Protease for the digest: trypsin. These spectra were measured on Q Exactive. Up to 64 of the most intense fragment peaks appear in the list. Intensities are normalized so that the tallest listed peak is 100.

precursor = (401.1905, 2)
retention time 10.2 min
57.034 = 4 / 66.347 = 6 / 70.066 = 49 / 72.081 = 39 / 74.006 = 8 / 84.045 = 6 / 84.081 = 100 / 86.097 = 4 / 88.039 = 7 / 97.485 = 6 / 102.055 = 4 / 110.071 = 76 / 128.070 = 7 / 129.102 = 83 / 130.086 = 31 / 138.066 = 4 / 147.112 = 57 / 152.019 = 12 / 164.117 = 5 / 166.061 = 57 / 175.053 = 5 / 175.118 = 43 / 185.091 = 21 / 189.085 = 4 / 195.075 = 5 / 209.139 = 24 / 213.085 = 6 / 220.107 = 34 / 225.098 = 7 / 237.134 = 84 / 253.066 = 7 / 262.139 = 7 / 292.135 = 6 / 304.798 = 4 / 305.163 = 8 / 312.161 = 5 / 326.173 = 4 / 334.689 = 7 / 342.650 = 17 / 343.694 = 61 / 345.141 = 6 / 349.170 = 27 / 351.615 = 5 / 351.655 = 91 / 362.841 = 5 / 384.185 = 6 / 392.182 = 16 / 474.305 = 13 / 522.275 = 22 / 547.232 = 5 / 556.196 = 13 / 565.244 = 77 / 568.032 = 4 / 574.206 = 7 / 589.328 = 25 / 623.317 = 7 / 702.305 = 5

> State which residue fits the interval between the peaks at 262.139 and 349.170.
With a residue mass of 87.032, serine (S) matches the gap of 87.031.

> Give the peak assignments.
m/z 84.081: imm. K-NH3
m/z 351.655: y6^2+
m/z 237.134: b2
m/z 129.102: y1-H2O
m/z 565.244: y5
m/z 110.071: imm. H
m/z 147.112: y1
m/z 72.081: imm. V
m/z 130.086: y1-NH3
m/z 349.170: y3
m/z 209.139: a2
m/z 342.650: y6-H2O^2+
m/z 392.182: precursor-H2O^2+
m/z 88.039: imm. D
m/z 225.098: int. HS
m/z 262.139: y2
m/z 84.045: imm. E-H2O
m/z 547.232: y5-H2O
m/z 702.305: y6
m/z 102.055: imm. E

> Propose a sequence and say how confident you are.
VHSESDK, probability 0.99

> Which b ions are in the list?
b2.

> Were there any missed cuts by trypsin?
There are none.